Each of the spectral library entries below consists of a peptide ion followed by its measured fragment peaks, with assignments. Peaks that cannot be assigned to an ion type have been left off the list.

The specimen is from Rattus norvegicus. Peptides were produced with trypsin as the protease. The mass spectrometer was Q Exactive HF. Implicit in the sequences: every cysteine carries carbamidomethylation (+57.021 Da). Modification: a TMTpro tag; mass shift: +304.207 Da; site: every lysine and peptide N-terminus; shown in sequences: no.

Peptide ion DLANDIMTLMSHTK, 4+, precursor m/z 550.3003
1480.780,0.035 "y10" | 1365.756,0.061 "y9" | 1252.672,0.422 "y8" | 1234.661,0.172 "y8-H2O" | 1121.631,0.276 "y7" | 1103.623,0.088 "y7-H2O" |
1020.584,0.151 "y6" | 1002.572,0.049 "y6-H2O" | 946.516,0.056 "b6" | 929.491,0.035 "b6-NH3" | 907.499,0.267 "y5" | 889.489,0.077 "y5-H2O" |
833.433,1.000 "b5" | 816.406,0.107 "b5-NH3" | 776.459,0.421 "y4" | 758.448,0.172 "y4-H2O" | 718.406,0.146 "b4" | 689.427,0.355 "y3" |
671.416,0.158 "y3-H2O" | 604.363,0.622 "b3" | 576.368,0.046 "a3" | 552.368,0.477 "y2" | 534.358,0.026 "y2-H2O" | 533.326,0.770 "b2" |
505.331,0.066 "a2" | 451.320,0.362 "y1" | 420.242,0.434 "b1" | 346.180,0.079 "int(IMT)" | 343.161,0.030 "int(NDI)" | 328.169,0.131 "int(IMT-H2O)" |
305.215,0.070 "intact tag" | 301.114,0.036 "int(AND)" | 233.096,0.061 "int(MT)" | 230.077,0.114 "int(ND)" | 225.098,0.066 "int(SH)" | 215.139,0.060 "int(TL)" |
215.085,0.075 "int(MT-H2O)" | 205.101,0.026 "int(MT-CO)" | 202.082,0.030 "int(ND-CO)" | 187.144,0.067 "int(TL-CO)" | 186.087,0.036 "int(AN)" | 110.071,0.149 "imm(H)"
ID confidence: 0.99

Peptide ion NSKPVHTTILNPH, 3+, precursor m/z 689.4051
2066.211,0.243 "parent" | 1814.076,0.636 "b11" | 1796.059,0.162 "b11-H2O" | 1786.083,0.070 "a11" | 1700.037,0.356 "b10" | 1672.042,0.080 "a10" |
1586.952,0.479 "b9" | 1568.940,0.406 "b9-H2O" | 1558.957,0.354 "a9" | 1542.920,0.161 "y11-H2O" | 1473.868,0.734 "b8" | 1455.857,0.859 "b8-H2O" |
1445.873,0.111 "a8" | 1372.820,0.385 "b7" | 1354.809,0.212 "b7-H2O" | 1344.826,0.078 "a7" | 1271.773,0.499 "b6" | 1243.777,0.220 "a6" |
1134.713,0.338 "b5" | 1106.718,0.140 "a5" | 938.592,0.159 "b3" | 910.596,0.049 "a3" | 480.257,0.058 "y4" | 367.173,0.067 "y3" |
349.162,0.045 "y3-H2O" | 305.215,0.053 "intact tag" | 253.130,1.000 "y2" | 235.119,0.634 "y2-H2O" | 156.077,0.807 "y1" | 110.071,0.467 "imm(H)"
ID confidence: 0.99

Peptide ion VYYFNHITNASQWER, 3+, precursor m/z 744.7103
1828.840,0.055 "y14" | 1665.778,0.043 "y13" | 1502.713,0.057 "y12" | 1355.647,0.084 "y11" | 1241.603,0.125 "y10" | 1128.580,0.207 "b6" |
1111.555,0.089 "b6-NH3" | 1104.544,0.465 "y9" | 1100.585,0.110 "a6" | 1087.522,0.037 "y9-NH3" | 991.525,0.537 "b5" | 991.459,0.968 "y8" |
974.433,0.066 "y8-NH3" | 973.448,0.048 "y8-H2O" | 963.527,0.098 "a5" | 890.412,0.236 "y7" | 877.478,0.291 "b4" | 873.385,0.034 "y7-NH3" |
849.485,0.056 "a4" | 776.369,0.115 "y6" | 730.410,0.384 "b3" | 705.332,0.104 "y5" | 702.416,0.056 "a3" | 567.346,0.260 "b2" |
490.242,0.034 "y3" | 473.215,0.039 "y3-NH3" | 404.283,0.176 "b1" | 376.288,0.042 "a1" | 305.215,0.046 "intact tag" | 287.135,0.028 "y2-NH3" |
286.155,0.037 "y2-H2O" | 262.119,0.030 "int(FN)" | 252.109,0.038 "int(NH)" | 251.150,0.032 "int(HI)" | 224.114,0.043 "int(NH-CO)" | 223.155,0.069 "int(HI-CO)" |
175.119,0.159 "y1" | 159.092,0.042 "imm(W)" | 136.076,0.166 "imm(Y)" | 120.081,0.225 "imm(F)" | 110.071,1.000 "imm(H)"
ID confidence: 0.99